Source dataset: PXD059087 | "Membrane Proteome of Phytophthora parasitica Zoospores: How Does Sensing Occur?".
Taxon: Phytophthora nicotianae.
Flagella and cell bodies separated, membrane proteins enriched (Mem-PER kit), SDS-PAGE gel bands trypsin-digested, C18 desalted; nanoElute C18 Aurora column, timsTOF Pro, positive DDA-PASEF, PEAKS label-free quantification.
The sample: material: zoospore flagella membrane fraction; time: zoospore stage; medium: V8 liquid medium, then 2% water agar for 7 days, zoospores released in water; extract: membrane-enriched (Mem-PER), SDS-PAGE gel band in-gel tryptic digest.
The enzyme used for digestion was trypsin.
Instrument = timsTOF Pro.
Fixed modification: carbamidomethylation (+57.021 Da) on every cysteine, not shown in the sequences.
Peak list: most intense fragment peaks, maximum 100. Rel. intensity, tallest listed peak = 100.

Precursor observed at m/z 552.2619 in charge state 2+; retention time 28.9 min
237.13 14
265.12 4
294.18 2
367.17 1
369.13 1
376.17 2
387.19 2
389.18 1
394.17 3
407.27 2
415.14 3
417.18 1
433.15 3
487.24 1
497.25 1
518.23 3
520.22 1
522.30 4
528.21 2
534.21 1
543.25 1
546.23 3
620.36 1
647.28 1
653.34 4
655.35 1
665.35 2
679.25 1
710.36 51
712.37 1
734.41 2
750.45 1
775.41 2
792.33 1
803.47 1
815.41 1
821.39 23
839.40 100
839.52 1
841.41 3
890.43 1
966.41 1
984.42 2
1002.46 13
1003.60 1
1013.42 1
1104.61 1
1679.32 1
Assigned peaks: 839.40: y7, 710.36: y6, 821.39: y7-H2O, 237.13: a2, 1002.46: y8, 653.34: y5, 265.12: b2, 522.30: y4, 394.17: b3, 294.18: y2, 407.27: y3, 543.25: p-H2O^2, 792.33: b7-H2O, 417.18: internal-GMDL, 679.25: b6-H2O
Proposed peptide: TYEGMDLFK (confidence 0.99)
Modified residues: none
Explained intensity: 81%
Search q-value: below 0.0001
Order taken from the database: F8-K9